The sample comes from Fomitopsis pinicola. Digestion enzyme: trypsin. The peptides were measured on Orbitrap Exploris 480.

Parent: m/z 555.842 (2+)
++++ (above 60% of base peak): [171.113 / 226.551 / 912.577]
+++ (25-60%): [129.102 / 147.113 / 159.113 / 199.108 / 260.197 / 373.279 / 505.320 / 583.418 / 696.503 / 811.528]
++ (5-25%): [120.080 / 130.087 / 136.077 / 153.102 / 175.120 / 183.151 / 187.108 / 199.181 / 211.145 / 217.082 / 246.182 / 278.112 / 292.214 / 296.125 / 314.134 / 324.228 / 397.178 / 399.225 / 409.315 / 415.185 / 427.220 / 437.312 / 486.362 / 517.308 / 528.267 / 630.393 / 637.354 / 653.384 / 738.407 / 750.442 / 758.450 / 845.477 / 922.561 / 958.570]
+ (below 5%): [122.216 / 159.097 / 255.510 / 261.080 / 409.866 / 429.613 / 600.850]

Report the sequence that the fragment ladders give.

The precursor has m/z 555.842 and charge 2+, which gives a neutral mass of 1109.669 Da.

y-ion series, C-terminus onward, starting at 19.018 (water plus a proton):
y1 147.113: +128.095 = K
y2 260.197: +113.084 = L/I
y3 373.279: +113.082 = L/I
y4 486.362: +113.083 = L/I
y5 583.418: +97.056 = P
y6 696.503: +113.085 = L/I
y7 811.528: +115.025 = D
y8 912.577: +101.049 = T
Final y -> MH+: 198.10 = possibly P + T

b ions read from the N-terminal end; the starting point is a proton (1.007):
b2 199.108: +198.101 = possibly P + T
b4 415.185: +216.077 = possibly D + T, or E + S
b5 528.267: +113.082 = L/I
b7 738.407: +210.140 = possibly L/I + P
The gap from the last b ion to the whole peptide (MH+, less water) is 354.26, which corresponds to residues left unassigned

Combined: {198.101}TDLPLLLK. These steps give only the mass of each gap. I and L are not distinguished.

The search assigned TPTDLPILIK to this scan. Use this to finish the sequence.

- TP: calculated 198.100, observed 198.101
Its calculated mass is 1109.670 Da, and the precursor gives 1109.669.

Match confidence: 0.99
Fragment ions:
  147.11 y1+
  260.20 y2+
  373.28 y3+
  486.36 y4+
  583.42 y5+
  292.21 y5++
  696.50 y6+
  811.53 y7+
  912.58 y8+
  505.32 y9++
  199.11 b2+
  415.19 b4+
  528.27 b5+
  738.41 b7+
  129.10 y1-H2O+
  130.09 y1-NH3+
  171.11 a2+
  183.15 int. LP-CO
  211.15 int. LP
  217.08 int. TD
  296.13 int. PTD-H2O
  314.13 int. PTD
  324.23 int. LPI
  427.22 int. PTDL
  437.31 int. LPIL
  637.35 int. PTDLPI